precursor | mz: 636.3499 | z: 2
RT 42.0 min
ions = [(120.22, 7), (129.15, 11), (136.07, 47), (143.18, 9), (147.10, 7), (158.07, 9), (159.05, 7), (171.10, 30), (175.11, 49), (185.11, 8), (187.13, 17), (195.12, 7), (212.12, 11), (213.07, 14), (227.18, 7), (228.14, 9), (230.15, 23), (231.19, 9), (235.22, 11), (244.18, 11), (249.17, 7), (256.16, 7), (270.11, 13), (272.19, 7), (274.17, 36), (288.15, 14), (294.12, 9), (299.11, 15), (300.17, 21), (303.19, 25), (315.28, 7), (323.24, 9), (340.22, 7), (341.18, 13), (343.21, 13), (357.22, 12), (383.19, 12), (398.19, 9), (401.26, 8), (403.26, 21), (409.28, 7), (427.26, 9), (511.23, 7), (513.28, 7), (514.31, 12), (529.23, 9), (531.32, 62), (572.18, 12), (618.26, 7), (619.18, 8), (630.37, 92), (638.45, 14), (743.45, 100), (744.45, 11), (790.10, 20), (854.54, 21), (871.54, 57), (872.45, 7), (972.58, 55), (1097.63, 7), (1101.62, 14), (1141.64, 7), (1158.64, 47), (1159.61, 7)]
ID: LGETQLVQEVR
Conf.: confident
Modifications: none | Calculated monoisotopic mass: 1270.6881 Da | Mass error: -2.3 ppm | Explained intensity: 63% | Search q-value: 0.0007 | Protein: Probable RNA-binding protein 19 (RBM19, Q9Y4C8) | Location: 554-564 | Organism: Homo sapiens | Termini: one end was not made by the enzyme | Order not fixed by the main ion series: none
Ion assignments:
y6	743.45
y5	630.37
y4	531.32
y7	871.54
y8	972.58
y1	175.11
y10	1158.64
y2	274.17
b2	171.10
y3	403.26
y7-NH3	854.54
b3	300.17
y9	1101.62
y4-NH3	514.31
b4-H2O	383.19
y6 M+1	744.45
b5	529.23
y1-NH3	158.07
a2	143.18
b4	401.26
y4-H2O	513.28
y7 M+1	872.45
y2-H2O	256.16
a3	272.19
y10 M+1	1159.61
b5-H2O	511.23
b10	1097.63
y10-NH3	1141.64

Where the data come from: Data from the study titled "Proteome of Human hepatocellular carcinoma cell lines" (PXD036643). Sample origin: Homo sapiens. Conditions of this sample: run type: fraction series; strain: HCCLM3; material: cultured cells; health: hepatocellular carcinoma; medium: DMEM with 10% fetal bovine serum; extract: whole-cell lysate tryptic peptides, high-pH reversed-phase fractionated; fraction: 3. Proteins were digested with trypsin. Spectra from Q Exactive HF, fragmentation method HCD. MS2 resolution: low (0.5 m/z tolerance).